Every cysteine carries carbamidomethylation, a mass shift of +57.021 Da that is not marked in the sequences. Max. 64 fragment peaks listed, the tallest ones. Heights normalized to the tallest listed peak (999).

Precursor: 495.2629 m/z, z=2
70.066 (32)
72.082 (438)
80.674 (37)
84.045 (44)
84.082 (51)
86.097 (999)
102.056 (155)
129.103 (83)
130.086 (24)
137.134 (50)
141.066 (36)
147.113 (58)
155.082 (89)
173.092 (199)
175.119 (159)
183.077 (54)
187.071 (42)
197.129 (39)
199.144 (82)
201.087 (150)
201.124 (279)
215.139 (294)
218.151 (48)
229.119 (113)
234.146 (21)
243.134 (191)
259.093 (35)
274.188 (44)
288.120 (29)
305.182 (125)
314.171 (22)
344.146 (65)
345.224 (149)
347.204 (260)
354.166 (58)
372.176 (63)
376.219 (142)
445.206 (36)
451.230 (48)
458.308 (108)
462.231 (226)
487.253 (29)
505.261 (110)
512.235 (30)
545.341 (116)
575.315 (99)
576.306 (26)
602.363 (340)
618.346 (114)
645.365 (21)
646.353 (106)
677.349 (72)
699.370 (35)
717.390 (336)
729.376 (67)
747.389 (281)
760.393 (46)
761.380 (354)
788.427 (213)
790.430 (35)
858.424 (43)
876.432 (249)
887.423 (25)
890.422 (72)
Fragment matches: 147.113: y1 +K, 218.151: y2 +A, 305.182: y3 +S, 376.219: y4 +A, 505.261: y5 +E, 618.346: y6 +L, 747.389: y7 +E, 876.432: y8 +E, 243.134: b2 +IE, 372.176: b3 +E, 129.103: y1-H2O, 130.086: y1-NH3, 201.124: y2-NH3, 487.253: y5-H2O, 729.376: y7-H2O, 858.424: y8-H2O, 354.166: b3-H2O, 215.139: a2, 288.120: internal-EAS, 314.171: internal-LEA, 84.045: immonium E-H2O, 84.082: immonium K-NH3, 86.097: immonium L/I, 102.056: immonium E
Potential peptides:
1. IEELEASAK | 99%
Modifications: none; Theoretical neutral mass: 988.5077 Da; Mass error: +3.6 ppm; Protein: Aspartate--tRNA ligase (aspS, A0A0B7GXJ0); Position in protein: 342-350; Measured neutral mass: 988.511 Da; Residues the ladder does not order: none

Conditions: Conditions of this sample: organism: Treponema phagedenis; material: cell pellet. Enzymatic digestion was performed using trypsin. Which instrument? Q Exactive.